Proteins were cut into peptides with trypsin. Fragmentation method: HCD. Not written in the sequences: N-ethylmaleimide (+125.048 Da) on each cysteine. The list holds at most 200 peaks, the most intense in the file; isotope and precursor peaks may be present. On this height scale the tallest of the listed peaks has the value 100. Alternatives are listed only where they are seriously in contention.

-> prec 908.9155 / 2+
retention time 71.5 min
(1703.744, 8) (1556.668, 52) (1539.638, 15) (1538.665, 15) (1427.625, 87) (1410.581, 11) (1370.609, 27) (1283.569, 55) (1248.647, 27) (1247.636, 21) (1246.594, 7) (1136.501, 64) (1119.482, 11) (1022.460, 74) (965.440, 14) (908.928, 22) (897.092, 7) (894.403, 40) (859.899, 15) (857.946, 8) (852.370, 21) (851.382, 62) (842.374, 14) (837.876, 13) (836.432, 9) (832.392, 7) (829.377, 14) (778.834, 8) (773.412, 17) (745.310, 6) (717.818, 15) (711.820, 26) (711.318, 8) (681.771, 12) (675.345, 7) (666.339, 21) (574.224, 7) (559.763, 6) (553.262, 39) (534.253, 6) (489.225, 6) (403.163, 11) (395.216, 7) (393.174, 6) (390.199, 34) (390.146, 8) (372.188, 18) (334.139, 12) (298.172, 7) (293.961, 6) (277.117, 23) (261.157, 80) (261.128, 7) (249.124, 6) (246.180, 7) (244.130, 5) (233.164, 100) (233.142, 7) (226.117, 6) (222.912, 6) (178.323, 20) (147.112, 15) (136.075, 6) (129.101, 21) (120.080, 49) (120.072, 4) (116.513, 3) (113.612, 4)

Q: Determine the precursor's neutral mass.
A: 1815.816 Da, i.e. (m/z − 1.00728) × 2.

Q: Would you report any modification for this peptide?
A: No, there is none to report.

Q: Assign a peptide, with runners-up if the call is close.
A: IFEGSFNGACLYENK
P(correct): 0.99

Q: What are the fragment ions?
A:
| m/z | ion |
|---|---|
| 147.112 | y(1) |
| 553.262 | y(4) |
| 666.339 | y(5) |
| 894.403 | y(6) |
| 965.440 | y(7) |
| 1022.460 | y(8) |
| 1136.501 | y(9) |
| 1283.569 | y(10) |
| 1370.609 | y(11) |
| 778.834 | y(13)++ |
| 1703.744 | y(14) |
| 852.370 | y(14)++ |
| 261.157 | b(2) |
| 390.199 | b(3) |
| 534.253 | b(5) |
| 1427.625 | b(12) |
| 1556.668 | b(13) |
| 129.101 | y(1)-H2O |
| 244.130 | y(2)-NH3 |
| 1119.482 | y(9)-NH3 |
| 372.188 | b(3)-H2O |
| 1410.581 | b(12)-NH3 |
| 1538.665 | b(13)-H2O |
| 1539.638 | b(13)-NH3 |
| 233.164 | a(2) |
| 249.124 | FE-CO internal |
| 277.117 | FE internal |
| 334.139 | FEG internal |
| 120.080 | imm F |
| 136.075 | imm Y |

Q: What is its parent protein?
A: Putative ribosomal large subunit assembly and maintenance-related protein (AAT19DRAFT_13482, A0A2T0AEM7, Rhodotorula toruloides), residues 280 to 294 (shared; other genes: 2).

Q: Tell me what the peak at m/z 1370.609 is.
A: Identity of m/z 1370.609: y(11) - the last 11 residues (SFNGACLYENK), charge 1+.

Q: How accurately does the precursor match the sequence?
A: Referenced to the computed m/z of 908.9142, the error is +1.5 ppm.

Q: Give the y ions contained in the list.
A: y1, y4, y5, y6, y7, y8, y9, y10, y11, y13 and y14.